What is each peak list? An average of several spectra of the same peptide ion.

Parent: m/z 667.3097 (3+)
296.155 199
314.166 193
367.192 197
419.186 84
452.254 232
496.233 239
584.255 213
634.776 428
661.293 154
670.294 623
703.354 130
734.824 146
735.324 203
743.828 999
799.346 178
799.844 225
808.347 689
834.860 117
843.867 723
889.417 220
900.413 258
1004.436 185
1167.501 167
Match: EALAEFATYDGENHPAHK
Probability: 99%
Modified residues: none | Monoisotopic mass: 1998.9072 Da | Backbone bonds with an ion: 11 of 17 | Residues whose order the peaks leave open: E1-A2, G11-E12, N13-H14, P15-K18
Peak annotations:
b3-H2O: 296.155
b3: 314.166
b4-H2O: 367.192
internal-AEFA: 419.186
y4: 452.254
b5-H2O: 496.233
y10++: 584.255
y11++: 634.776
y12++: 670.294
y6: 703.354
y13-H2O++: 734.824
y13-H2O++ M+1: 735.324
y13++: 743.828
y14-H2O++: 799.346
y14-NH3++: 799.844
y14++: 808.347
y15-H2O++: 834.860
y15++: 843.867
y8: 889.417
y16++: 900.413
y9: 1004.436
y10: 1167.501

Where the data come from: Source organism: Zea mays. Ion dissociation was performed by CID.